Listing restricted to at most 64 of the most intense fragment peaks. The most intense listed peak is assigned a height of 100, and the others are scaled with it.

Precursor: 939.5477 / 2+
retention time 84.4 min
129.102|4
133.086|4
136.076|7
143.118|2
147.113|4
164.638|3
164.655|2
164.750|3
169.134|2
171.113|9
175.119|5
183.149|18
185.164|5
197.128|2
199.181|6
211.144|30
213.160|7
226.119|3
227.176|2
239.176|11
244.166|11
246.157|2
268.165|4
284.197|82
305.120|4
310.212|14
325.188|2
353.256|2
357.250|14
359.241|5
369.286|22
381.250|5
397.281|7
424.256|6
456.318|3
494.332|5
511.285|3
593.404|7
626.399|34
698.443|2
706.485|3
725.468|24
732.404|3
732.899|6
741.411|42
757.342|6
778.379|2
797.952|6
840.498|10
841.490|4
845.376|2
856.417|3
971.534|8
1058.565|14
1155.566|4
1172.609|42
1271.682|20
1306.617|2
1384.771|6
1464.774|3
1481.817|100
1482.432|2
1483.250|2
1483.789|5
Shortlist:
- LGLIPLVNSMDVPGILAR (99%)
Mods: none
Calculated mass: 1877.0808 Da
Matched intensity: 82%
Taxon: Psylliodes chrysocephalus
Observed mass: 1877.081 Da
Order not shown by the fragments: L1-G2, P13-I15
Matched peaks:
143.118: a2
169.134: int(VP-CO)
171.113: b2
175.119: y1
183.149: int(IP-CO)
185.164: int(LV-CO)
197.128: int(VP)
199.181: int(LI-CO)
211.144: int(IP)
213.160: int(LV)
227.176: int(LI)
246.157: y2
268.165: int(PGI)
284.197: b3
310.212: int(PLV)
359.241: y3
369.286: a4
381.250: int(GLIP)
397.281: b4
424.256: int(PLVN)
494.332: b5
511.285: int(PLVNS)
626.399: y6
706.485: b7
725.468: y7
732.404: y14-H2O++
732.899: y14-NH3++
741.411: y14++
797.952: y15++
840.498: y8
971.534: y9
1058.565: y10
1172.609: y11
1271.682: y12
1384.771: y13
1481.817: y14

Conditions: Taxon: Psylliodes chrysocephalus. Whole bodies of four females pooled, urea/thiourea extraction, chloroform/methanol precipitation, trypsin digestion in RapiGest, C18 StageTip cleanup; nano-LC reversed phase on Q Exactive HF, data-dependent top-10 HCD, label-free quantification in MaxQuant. Experimental condition: material: whole body, adult females (pool of 4). Protein digestion was performed with trypsin. The experiment used HCD for fragmentation.